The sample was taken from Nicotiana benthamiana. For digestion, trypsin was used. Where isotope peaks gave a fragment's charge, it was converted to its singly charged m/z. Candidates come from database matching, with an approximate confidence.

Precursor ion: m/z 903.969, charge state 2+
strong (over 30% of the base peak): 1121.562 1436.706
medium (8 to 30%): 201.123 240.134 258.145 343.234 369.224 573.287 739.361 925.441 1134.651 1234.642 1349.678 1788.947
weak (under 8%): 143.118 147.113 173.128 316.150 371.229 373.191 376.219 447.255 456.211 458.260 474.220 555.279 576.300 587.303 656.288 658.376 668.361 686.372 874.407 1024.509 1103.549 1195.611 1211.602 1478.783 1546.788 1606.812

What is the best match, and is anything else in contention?
1) VTGISDLPVWYEAGATK, 0.99

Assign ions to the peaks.
147.11 -> y1; 173.13 -> a2; 201.12 -> b2; 240.13 -> b3-H2O; 258.15 -> b3; 316.15 -> internal ISD; 343.23 -> a4; 371.23 -> b4; 376.22 -> y4; 447.26 -> y5; 458.26 -> b5; 555.28 -> b6-H2O; 573.29 -> b6; 576.30 -> y6; 658.38 -> a7; 668.36 -> b7-H2O; 686.37 -> b7; 739.36 -> y7; 925.44 -> y8; 1024.51 -> y9; 1103.55 -> y10-H2O; 1121.56 -> y10; 1234.64 -> y11; 1349.68 -> y12; 1436.71 -> y13; 1606.81 -> y15

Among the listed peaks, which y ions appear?
y1, y4, y5, y6, y7, y8, y9, y10, y11, y12, y13 and y15.

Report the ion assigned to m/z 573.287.
What appears at m/z 573.287 is b6, namely the first 6 residues (VTGISD), charge 1+.

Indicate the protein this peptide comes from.
Chlorophyll a-b binding protein, chloroplastic (LOC104212506, A0A1U7V548, Nicotiana sylvestris), residues 120 to 136.

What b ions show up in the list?
b2, b3, b4, b5, b6 and b7.